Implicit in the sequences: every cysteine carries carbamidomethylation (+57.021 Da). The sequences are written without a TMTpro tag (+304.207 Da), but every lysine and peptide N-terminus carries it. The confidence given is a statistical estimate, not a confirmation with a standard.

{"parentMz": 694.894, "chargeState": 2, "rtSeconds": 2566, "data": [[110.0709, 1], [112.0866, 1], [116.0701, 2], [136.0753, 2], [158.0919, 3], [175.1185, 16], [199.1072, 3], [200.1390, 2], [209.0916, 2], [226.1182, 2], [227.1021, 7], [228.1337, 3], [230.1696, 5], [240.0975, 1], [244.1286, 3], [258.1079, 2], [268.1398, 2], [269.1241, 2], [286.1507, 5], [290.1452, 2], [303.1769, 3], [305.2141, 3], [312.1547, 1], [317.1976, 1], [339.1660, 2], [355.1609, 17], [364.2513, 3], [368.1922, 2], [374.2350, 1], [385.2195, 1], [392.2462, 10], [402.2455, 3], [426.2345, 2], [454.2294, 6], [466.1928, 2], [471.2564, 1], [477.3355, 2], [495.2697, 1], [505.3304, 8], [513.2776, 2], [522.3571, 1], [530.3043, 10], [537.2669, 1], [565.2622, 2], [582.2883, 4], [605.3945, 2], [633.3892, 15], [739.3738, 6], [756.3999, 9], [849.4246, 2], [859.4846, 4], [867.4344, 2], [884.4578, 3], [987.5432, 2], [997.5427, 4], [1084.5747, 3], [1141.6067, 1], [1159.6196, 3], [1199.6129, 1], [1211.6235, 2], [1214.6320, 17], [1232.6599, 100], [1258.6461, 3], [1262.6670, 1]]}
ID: SIQPEQVQR [almost certain]
Theoretical neutral mass: 1387.7744 Da
Explained intensity: 43%
Source protein: Proton-coupled zinc antiporter SLC30A9, mitochondrial (Slc30a9, Q5IRJ6)
Protein positions: 452-460
Assignments:
112.0866: imm(R-NH3)
158.0919: y1-NH3
175.1185: y1
286.1507: y2-NH3
303.1769: y2
305.2141: tag ion
355.1609: int QPE
364.2513: a1
385.2195: y3-NH3
392.2462: b1
402.2455: y3
454.2294: int PEQV
477.3355: a2
505.3304: b2
513.2776: y4-NH3
530.3043: y4
582.2883: int PEQVQ
605.3945: a3
633.3892: b3
739.3738: y6-NH3
756.3999: y6
859.4846: b5
867.4344: y7-NH3
884.4578: y7
987.5432: b6
997.5427: y8

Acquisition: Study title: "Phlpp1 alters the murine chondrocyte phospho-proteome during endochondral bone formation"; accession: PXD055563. Sample: Mus musculus. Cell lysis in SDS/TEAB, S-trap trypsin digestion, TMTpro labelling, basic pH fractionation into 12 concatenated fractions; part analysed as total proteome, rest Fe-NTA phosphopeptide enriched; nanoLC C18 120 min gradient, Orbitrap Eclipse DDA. Cleavage enzyme: trypsin.